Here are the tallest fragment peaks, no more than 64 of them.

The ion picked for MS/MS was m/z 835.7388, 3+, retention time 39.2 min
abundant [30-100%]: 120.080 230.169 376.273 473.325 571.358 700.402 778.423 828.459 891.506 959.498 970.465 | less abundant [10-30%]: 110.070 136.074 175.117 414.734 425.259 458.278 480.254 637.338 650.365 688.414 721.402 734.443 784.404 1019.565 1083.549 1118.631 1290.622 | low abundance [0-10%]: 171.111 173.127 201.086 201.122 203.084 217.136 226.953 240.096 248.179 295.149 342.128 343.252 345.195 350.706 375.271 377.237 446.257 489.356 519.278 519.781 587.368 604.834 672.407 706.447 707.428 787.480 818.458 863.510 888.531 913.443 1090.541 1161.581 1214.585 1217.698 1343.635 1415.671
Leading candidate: [TMT6plex]-DLLEQMMAEMIGEFPDLHR as its M+1 isotope
Posterior probability: 0.90
Elemental formula: C106[13C]4H175N26[15N]O33S3; Calculated mass: 2503.2112 Da; Precursor neutral mass: 2504.195 Da (M+1 peak); Residues the ladder does not order: P15-D16, L17-H18
Fragment matches: Imm-H at 110.070, Imm-F at 120.080, int. IG at 171.111, y1 at 175.117, int. AE at 201.086, int. MA at 203.084, tag ion at 230.169, y2-NH3 at 295.149, b1 at 345.195, y3 at 425.259, b2 at 458.278, b3 at 571.358, y5 at 637.338, a4 at 672.407, b4 at 700.402, y6 at 784.404, b5 at 828.459, y7 at 913.443, b6 at 959.498, y8 at 970.465, y9 at 1083.549, b7 at 1090.541, b8 at 1161.581, y10 at 1214.585, b9 at 1290.622, y11 at 1343.635
Probable co-eluting peptide: [TMT6plex]-FTATAGIQVVGDDLTVTNPK[TMT6plex] (3+, m/z 835.80): y1 at 376.273, y2 at 473.325, y3 at 587.368, b4 at 650.365, y4 at 688.414, b5 at 721.402, b6 at 778.423, y5 at 787.480, y6 at 888.531, b7 at 891.506, b8 at 1019.565, b9 at 1118.631, b10 at 1217.698

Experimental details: enzyme=trypsin. Precursors were fragmented using HCD.